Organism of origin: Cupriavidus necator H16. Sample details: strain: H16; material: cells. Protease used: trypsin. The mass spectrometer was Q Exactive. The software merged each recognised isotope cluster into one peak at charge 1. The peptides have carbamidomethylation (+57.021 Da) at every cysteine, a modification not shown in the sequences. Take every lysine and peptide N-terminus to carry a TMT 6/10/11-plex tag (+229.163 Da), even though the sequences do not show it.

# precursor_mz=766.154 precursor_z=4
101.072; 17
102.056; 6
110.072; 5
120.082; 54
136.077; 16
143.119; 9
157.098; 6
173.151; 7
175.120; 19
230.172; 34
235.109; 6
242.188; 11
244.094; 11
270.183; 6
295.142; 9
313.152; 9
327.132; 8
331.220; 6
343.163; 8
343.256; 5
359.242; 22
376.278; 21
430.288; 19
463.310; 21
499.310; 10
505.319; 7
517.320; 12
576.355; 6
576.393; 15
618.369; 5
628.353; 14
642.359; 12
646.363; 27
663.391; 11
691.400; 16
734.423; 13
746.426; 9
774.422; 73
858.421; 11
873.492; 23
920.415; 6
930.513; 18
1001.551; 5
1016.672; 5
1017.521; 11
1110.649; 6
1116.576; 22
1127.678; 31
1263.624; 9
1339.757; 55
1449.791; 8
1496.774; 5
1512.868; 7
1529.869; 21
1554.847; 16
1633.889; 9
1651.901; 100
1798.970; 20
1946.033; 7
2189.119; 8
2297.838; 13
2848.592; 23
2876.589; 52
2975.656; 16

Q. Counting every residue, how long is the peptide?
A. Its length is 24 residues.

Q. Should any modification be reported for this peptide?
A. No, there is none to report.

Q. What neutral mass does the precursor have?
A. 3060.587 Da, from (m/z − 1.00728) × 4.

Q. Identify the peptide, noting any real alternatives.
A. TVSEQVGADFFPSQPDQKPADIAR
How sure: 99%

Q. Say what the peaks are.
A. 101.072 = imm(Q), 102.056 = imm(E), 120.082 = imm(F), 157.098 = int. VG, 175.120 = y1, 230.172 = tag ion, 244.094 = int. DQ, 295.142 = int. PSQ-H2O, 313.152 = int. PSQ, 331.220 = b1, 343.163 = int. VGAD, 359.242 = y3, 430.288 = b2, 499.310 = b3-H2O, 517.320 = b3, 618.369 = a4, 628.353 = b4-H2O, 642.359 = y6, 646.363 = b4, 746.426 = a5, 774.422 = b5, 873.492 = b6, 930.513 = b7, 1001.551 = b8, 1110.649 = y8-NH3, 1116.576 = b9, 1127.678 = y8, 1339.757 = y10, 1554.847 = y12, 1633.889 = y13-H2O, 1651.901 = y13, 1798.970 = y14, 1946.033 = y15, 2189.119 = y18